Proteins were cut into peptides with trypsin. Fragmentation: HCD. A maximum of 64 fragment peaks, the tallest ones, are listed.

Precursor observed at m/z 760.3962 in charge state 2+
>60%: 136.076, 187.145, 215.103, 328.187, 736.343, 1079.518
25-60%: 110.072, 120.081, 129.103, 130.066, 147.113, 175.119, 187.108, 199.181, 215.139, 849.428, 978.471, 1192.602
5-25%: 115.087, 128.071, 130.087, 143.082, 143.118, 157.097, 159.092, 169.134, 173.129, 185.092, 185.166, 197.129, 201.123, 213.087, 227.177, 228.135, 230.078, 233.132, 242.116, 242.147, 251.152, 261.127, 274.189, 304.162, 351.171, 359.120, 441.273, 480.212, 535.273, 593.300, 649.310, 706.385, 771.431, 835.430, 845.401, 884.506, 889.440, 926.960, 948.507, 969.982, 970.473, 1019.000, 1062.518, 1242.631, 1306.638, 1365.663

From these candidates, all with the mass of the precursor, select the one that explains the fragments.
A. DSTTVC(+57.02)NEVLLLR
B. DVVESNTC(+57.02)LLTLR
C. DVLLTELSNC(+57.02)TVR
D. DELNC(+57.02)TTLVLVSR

Answer: C
Ion types: b and y; matched: 1 for A, 2 for B, 12 for C and 1 for D.

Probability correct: 0.99
Labelled peaks:
175.119 → y1
274.189 → y2
535.273 → y4
649.310 → y5
736.343 → y6
849.428 → y7
978.471 → y8
1079.518 → y9
1192.602 → y10
215.103 → b2
328.187 → b3
441.273 → b4
187.108 → a2
Likely co-fragmented peptide: TLNDELEIIEGM(+15.99)K [z=2] - y1 147.113, b2 215.139, y3 351.171, y4 480.212, y5 593.300, y6 706.385, y7 835.430, y8 948.507